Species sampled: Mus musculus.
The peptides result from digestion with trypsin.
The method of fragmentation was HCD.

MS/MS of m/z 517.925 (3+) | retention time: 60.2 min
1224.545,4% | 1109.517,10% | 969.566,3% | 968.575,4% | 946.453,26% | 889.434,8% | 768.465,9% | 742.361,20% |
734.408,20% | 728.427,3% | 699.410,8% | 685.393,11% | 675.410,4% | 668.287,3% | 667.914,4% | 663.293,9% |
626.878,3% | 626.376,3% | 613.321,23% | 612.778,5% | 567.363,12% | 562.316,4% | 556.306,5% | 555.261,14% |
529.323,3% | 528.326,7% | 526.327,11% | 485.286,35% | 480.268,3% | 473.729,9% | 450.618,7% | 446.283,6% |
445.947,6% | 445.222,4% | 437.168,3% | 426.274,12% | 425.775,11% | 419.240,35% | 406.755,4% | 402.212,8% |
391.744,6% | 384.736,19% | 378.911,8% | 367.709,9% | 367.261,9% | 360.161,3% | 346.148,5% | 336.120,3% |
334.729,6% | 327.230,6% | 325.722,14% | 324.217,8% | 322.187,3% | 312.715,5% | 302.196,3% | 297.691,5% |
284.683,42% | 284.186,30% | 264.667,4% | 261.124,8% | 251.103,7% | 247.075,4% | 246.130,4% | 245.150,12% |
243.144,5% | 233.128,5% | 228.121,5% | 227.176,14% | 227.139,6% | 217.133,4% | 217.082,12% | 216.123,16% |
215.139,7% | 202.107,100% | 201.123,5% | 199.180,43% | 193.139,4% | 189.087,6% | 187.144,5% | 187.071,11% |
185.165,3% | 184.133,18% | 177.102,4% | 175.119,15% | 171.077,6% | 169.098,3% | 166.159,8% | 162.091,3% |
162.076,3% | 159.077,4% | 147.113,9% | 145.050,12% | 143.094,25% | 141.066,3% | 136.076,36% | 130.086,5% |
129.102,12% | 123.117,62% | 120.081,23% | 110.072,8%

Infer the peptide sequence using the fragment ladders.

Charge 3+ and m/z 517.925 put the neutral mass of the precursor at 1550.753 Da.

The y ions, taken from the C-terminus, build up from water plus a proton (19.018):
y1 175.119: +156.101 = R
y2 322.187: +147.068 = F
y3 419.240: +97.053 = P
y4 556.306: +137.066 = H
y5 613.321: +57.015 = G
y6 742.361: +129.040 = E
y7 889.434: +147.073 = F
y8 946.453: +57.019 = G
y9 1109.517: +163.064 = Y
y10 1224.545: +115.028 = D
Interval from the last y ion to the full peptide (MH+): 327.22 = an unresolved gap

Reading, N- to C-terminus: {327.22}DYGFEGHPFR (unresolved stretches are given as masses).

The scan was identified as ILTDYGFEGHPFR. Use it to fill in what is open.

327.22: ILT, 327.216 by calculation
The peptide's calculated mass is 1550.752 Da.

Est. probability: 0.99
Marked peaks:
175.119 → y1
322.187 → y2
419.240 → y3
556.306 → y4
613.321 → y5
742.361 → y6
889.434 → y7
445.222 → y7^2
946.453 → y8
473.729 → y8^2
1109.517 → y9
555.261 → y9^2
1224.545 → y10
612.778 → y10^2
663.293 → y11^2
227.176 → b2
402.212 → y3-17
199.180 → a2
336.120 → internal-DYG
437.168 → internal-TDYG
110.072 → Imm-H
120.081 → Imm-F
136.076 → Imm-Y